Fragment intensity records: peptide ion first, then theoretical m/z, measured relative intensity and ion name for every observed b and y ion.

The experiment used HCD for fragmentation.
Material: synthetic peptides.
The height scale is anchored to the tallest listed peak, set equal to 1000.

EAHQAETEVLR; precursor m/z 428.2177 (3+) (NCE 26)
896.374,70 [b8]
767.332,80 [b7]
746.404,40 [y6]
666.284,230 [b6]
617.362,760 [y5]
577.302,30 [y10(2+)]
541.783,20 [y9(2+)]
537.242,180 [b5]
516.314,780 [y4]
466.204,100 [b4]
387.271,1000 [y3]
384.170,30 [b7(2+)]
338.146,50 [b3]
333.646,40 [b6(2+)]
309.184,120 [y5(2+)]
288.203,490 [y2]
269.124,10 [b5(2+)]
258.661,10 [y4(2+)]
201.087,20 [b2]
194.139,60 [y3(2+)]
175.119,250 [y1]

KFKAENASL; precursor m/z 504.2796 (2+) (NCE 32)
879.457,242 [y8]
876.457,333 [b8]
789.425,666 [b7]
732.389,288 [y7]
718.388,258 [b6]
604.345,197 [b5]
438.732,197 [b8(2+)]
395.216,151 [b7(2+)]
366.698,258 [y7(2+)]
359.698,106 [b6(2+)]
276.171,273 [b2]
219.134,1000 [y2]
132.102,712 [y1]

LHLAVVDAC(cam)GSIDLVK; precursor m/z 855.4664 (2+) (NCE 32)
1459.782,260 [y14]
1346.698,320 [y13]
1275.661,210 [y12]
1176.593,270 [y11]
1077.525,170 [y10]
962.498,140 [y9]
891.460,80 [y8]
798.924,50 [y15(2+)]
748.435,50 [b7]
676.337,60 [b13(2+)]
633.408,60 [b6]
534.340,220 [b5]
474.292,70 [y4]
435.271,250 [b4]
364.234,580 [b3]
251.150,1000 [b2]
246.181,80 [y2]
147.113,220 [y1]

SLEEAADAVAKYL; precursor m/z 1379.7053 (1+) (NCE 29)
1248.611,1000 [b12]
1179.589,40 [y11]
1085.547,100 [b11]
1050.547,40 [y10]
957.452,300 [b10]
921.504,80 [y9]
886.415,690 [b9]
850.467,80 [y8]
787.347,910 [b8]
779.430,100 [y7]
716.310,390 [b7]
664.403,280 [y6]
601.283,210 [b6]
593.366,160 [y5]
530.246,190 [b5]
494.297,210 [y4]
459.209,90 [b4]
423.260,160 [y3]
330.166,40 [b3]
295.165,50 [y2]
201.123,30 [b2]

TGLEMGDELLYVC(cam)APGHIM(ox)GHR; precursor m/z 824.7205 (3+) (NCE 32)
1526.735,75 [y13]
1413.651,258 [y12]
1250.588,387 [y11]
1151.520,645 [y10]
1036.479,398 [y18(2+)]
991.489,312 [y9]
970.959,548 [y17(2+)]
920.452,1000 [y8]
884.935,204 [y15(2+)]
820.413,237 [y14(2+)]
763.871,333 [y13(2+)]
707.329,484 [y12(2+)]
625.798,237 [y11(2+)]
576.263,269 [y10(2+)]
516.235,75 [y4]
496.248,75 [y9(2+)]
460.730,269 [y8(2+)]
401.203,344 [b4]
272.160,731 [b3]
175.119,280 [y1]
159.076,323 [b2]

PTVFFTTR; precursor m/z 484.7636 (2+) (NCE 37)
871.467,900 [y7]
770.420,870 [y6]
671.351,1000 [y5]
524.283,390 [y4]
377.214,130 [y3]
298.176,70 [b3]
276.167,70 [y2]
199.108,460 [b2]
175.119,330 [y1]

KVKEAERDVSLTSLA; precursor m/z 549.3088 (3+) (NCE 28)
778.936,130 [b14(2+)]
722.394,1000 [b13(2+)]
678.878,315 [b12(2+)]
628.354,278 [b11(2+)]
571.812,222 [b10(2+)]
478.762,19 [b8(2+)]
290.171,37 [y3]
228.171,37 [b2]
203.139,315 [y2]

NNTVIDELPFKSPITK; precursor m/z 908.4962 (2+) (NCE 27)
1568.832,95 [b14]
1486.852,143 [y13]
1387.783,571 [y12]
1358.695,95 [b12]
1274.699,476 [y11]
1159.672,190 [y10]
1030.630,190 [y9]
917.545,1000 [y8]
851.475,95 [y15(2+)]
794.453,190 [y14(2+)]
786.363,95 [b7]
743.929,48 [y13(2+)]
694.395,143 [y12(2+)]
673.424,48 [y6]
657.320,48 [b6]
545.329,238 [y5]
542.293,95 [b5]
458.297,238 [y4]
429.209,286 [b4]
330.141,286 [b3]
248.160,190 [y2]
229.093,381 [b2]
147.113,95 [y1]

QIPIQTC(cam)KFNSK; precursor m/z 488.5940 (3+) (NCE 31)
1125.572,30 [y9]
1012.488,140 [y8]
884.429,160 [y7]
783.382,60 [y6]
668.358,20 [y11(2+)]
659.335,20 [b11(2+)]
623.351,60 [y5]
611.816,1000 [y10(2+)]
563.290,190 [y9(2+)]
506.748,180 [y8(2+)]
495.256,110 [y4]
442.718,40 [y7(2+)]
392.195,20 [y6(2+)]
348.188,50 [y3]
339.203,120 [b3]
242.150,130 [b2]
234.145,70 [y2]
147.113,90 [y1]

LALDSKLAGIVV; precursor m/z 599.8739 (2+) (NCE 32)
1085.656,60 [y11]
1081.662,110 [b11]
1014.619,250 [y10]
982.593,950 [b10]
901.535,200 [y9]
869.509,660 [b9]
812.488,110 [b8]
786.508,130 [y8]
741.451,90 [b7]
699.476,20 [y7]
628.366,150 [b6]
541.334,20 [b11(2+)]
500.271,50 [b5]
491.800,80 [b10(2+)]
435.258,70 [b9(2+)]
413.239,100 [b4]
330.239,10 [y3]
298.213,110 [b3]
217.155,1000 [y2]
185.128,830 [b2]
118.086,270 [y1]